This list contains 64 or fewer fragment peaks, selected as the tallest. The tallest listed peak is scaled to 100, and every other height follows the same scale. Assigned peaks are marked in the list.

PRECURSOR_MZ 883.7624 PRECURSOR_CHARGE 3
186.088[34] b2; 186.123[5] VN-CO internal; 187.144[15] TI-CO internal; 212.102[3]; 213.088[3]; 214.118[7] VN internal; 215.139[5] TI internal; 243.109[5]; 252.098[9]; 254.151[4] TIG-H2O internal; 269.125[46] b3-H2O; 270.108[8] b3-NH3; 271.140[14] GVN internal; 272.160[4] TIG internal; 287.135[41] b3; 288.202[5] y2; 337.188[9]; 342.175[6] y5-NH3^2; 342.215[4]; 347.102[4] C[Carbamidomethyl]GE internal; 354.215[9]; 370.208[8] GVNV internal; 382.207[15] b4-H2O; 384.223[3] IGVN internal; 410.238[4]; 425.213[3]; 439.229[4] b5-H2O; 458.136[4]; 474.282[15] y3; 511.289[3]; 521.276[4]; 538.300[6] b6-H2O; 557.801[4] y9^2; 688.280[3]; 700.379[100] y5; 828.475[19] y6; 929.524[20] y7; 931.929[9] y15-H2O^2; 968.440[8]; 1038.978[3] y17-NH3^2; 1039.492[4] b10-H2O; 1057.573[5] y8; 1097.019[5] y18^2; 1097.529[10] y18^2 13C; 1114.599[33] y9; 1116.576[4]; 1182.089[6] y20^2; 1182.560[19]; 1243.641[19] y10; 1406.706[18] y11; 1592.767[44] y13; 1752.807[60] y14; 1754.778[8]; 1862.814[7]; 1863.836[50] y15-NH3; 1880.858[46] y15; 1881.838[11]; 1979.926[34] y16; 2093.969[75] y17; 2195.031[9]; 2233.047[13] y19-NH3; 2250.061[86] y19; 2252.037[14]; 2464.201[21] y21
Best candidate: GQTIGVNVQC[Carbamidomethyl]GEYEGQTKPEWIR
Match confidence: 99%
Modifications: carbamidomethylation on C10 | Formula: C114H177N33O38S | Error: +0.0 ppm | Intensity explained: 87% | Bond coverage: 18 of 22 | Precursor neutral mass: 2648.265 Da | Stretches of unproven order: G1-Q2, G11-E12, P19-E20, I22-R23

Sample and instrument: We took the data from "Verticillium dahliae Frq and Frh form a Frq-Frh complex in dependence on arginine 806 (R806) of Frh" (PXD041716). The sample derives from Verticillium dahliae JR2. Conditions of this sample: strain: JR2; material: mycelium; medium: simulated xylem medium; time: 2 days; extract: GFP pull-down eluate. Proteins were proteolysed with trypsin. Measurements were performed with Q Exactive HF as the instrument. The peak lists were processed by MaxQuant, which moves fragments of known charge to their 1+ m/z.